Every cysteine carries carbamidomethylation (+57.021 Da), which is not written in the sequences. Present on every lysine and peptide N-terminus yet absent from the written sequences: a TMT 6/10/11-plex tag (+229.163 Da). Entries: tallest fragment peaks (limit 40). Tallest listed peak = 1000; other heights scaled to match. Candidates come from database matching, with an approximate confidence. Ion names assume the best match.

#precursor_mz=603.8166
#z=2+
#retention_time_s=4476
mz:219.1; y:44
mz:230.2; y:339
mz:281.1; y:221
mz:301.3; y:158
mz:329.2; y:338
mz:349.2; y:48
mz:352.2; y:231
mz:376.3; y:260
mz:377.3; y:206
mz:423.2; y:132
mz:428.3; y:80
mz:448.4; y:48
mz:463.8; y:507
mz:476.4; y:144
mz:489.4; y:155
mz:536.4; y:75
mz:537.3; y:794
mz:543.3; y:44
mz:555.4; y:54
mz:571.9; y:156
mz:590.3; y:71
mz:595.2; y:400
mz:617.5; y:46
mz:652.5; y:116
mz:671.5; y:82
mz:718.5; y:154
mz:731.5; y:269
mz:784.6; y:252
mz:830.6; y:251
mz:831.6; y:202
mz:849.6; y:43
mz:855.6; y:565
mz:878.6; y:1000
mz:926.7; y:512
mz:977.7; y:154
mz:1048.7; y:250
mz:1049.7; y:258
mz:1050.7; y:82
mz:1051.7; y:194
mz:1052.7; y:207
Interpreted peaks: y2 at 281.1; b1 at 301.3; y3 at 352.2; y4 at 423.2; y5 at 536.4; b3 at 543.3; precursor-H2O^2 at 595.2; b4 at 671.5; b5 at 784.6; b6 at 855.6; b7 at 926.7
Proposed sequence: AIEQLAAM[Oxidation]D - confident
PTMs: oxidation on M8; Error: +1.8 ppm; Backbone bonds with an ion: 6 of 8; From protein: Baculoviral IAP repeat-containing protein 5 (BIRC5, O15392); Neutral mass: 1205.619 Da

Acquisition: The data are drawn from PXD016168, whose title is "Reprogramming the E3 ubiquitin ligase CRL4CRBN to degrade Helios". The sample was prepared from Homo sapiens. Conditions of this sample: run type: fraction series; strain: Jurkat; material: cells; health: T-cell acute lymphoblastic leukemia cell line; time: 4 hours; tmt channels: vehicle (DMSO) x3, ALV1 1 µM, ALV2 1 µM; fraction: 17. Protein digestion was performed with trypsin. These are CID spectra acquired on Orbitrap Fusion Lumos. Low-resolution MS/MS; allow 0.5 m/z on fragment masses.